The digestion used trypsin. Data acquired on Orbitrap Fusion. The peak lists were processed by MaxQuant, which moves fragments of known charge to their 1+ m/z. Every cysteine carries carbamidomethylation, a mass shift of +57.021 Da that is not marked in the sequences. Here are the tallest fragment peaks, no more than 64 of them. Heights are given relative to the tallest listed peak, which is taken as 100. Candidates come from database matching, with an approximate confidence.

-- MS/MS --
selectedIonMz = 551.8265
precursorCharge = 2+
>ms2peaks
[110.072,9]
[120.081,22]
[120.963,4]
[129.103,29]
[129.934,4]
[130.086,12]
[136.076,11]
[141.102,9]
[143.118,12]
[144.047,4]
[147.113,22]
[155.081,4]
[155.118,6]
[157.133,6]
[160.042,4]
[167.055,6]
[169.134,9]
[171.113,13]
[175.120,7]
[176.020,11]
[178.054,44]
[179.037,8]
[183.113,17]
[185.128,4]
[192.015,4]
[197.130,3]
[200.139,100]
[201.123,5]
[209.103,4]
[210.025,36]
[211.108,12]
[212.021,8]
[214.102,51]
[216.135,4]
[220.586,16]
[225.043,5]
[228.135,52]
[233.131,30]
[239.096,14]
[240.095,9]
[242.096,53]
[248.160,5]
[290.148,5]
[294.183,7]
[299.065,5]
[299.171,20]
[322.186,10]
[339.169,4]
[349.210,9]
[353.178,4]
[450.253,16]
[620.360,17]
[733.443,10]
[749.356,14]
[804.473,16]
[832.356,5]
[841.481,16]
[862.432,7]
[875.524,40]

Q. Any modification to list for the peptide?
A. No reportable modification.

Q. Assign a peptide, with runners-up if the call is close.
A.
- NLAALGITTTK | 99%

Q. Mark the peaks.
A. {"y1-18": 129.103, "y1-17": 130.086, "y1": 147.113, "a2": 200.139, "b2-17": 211.108, "b2": 228.135, "y2": 248.160, "b3": 299.171, "y3": 349.210, "b4-17": 353.178, "y4": 450.253, "y6": 620.360, "y7": 733.443, "y8": 804.473, "y9": 875.524}

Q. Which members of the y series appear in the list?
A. y1, y2, y3, y4, y6, y7, y8 and y9.

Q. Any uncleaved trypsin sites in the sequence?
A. Zero.

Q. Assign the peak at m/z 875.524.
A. What appears at m/z 875.524 is y9, namely the last 9 residues (AALGITTTK), charge 1+.